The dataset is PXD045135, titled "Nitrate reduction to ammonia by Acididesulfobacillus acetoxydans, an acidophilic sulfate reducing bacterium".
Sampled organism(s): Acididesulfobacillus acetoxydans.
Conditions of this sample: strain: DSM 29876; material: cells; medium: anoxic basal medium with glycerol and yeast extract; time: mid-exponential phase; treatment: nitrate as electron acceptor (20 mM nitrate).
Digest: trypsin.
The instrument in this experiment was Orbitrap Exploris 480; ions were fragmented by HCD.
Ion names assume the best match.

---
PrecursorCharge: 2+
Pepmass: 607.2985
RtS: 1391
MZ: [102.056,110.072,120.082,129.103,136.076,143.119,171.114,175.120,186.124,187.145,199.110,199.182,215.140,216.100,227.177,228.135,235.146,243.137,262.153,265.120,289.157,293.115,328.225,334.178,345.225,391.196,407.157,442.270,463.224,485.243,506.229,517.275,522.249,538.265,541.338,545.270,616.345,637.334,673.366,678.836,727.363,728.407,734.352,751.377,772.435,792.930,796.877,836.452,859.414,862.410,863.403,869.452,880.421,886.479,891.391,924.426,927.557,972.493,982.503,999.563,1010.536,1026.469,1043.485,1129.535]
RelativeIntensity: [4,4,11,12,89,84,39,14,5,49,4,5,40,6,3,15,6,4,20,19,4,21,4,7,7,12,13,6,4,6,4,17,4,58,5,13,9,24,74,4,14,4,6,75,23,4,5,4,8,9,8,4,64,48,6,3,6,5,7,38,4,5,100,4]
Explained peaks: y1 = 175.12 | y2 = 262.15 | y3 = 391.20 | y4 = 538.27 | y5 = 637.33 | y6 = 751.38 | y7 = 880.42 | y8 = 1043.49 | y8++ = 522.25 | b2 = 171.11 | b3 = 334.18 | b4 = 463.22 | y6-NH3 = 734.35 | y7-H2O = 862.41 | y7-NH3 = 863.40 | a2 = 143.12 | internal YE-CO = 265.12 | internal YE = 293.12 | internal YEN = 407.16 | internal VYEN = 506.23 | Imm-E = 102.06 | Imm-F = 120.08 | Imm-Y = 136.08
Candidate: AVYENVFESR (confidence 0.99)
Chemical formula: C54H80N14O18
Monoisotopic mass: 1212.5775 Da
Intensity explained: 58%
Bonds covered: 8 of 9
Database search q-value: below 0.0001
Protein match: 5'-nucleotidase SurE (surE, A0A8S0WNE9)
Order not shown by the fragments: A1-V2
Further peaks fit a co-eluting peptide: TIINVGVGDAVR (2+, m/z 607.35): b2 = 215.14 | b3 = 328.23 | y3 = 345.23 | b4 = 442.27 | y5 = 517.28 | b5 = 541.34 | y6 = 616.35 | y7 = 673.37 | y8 = 772.44 | y9 = 886.48 | y10 = 999.56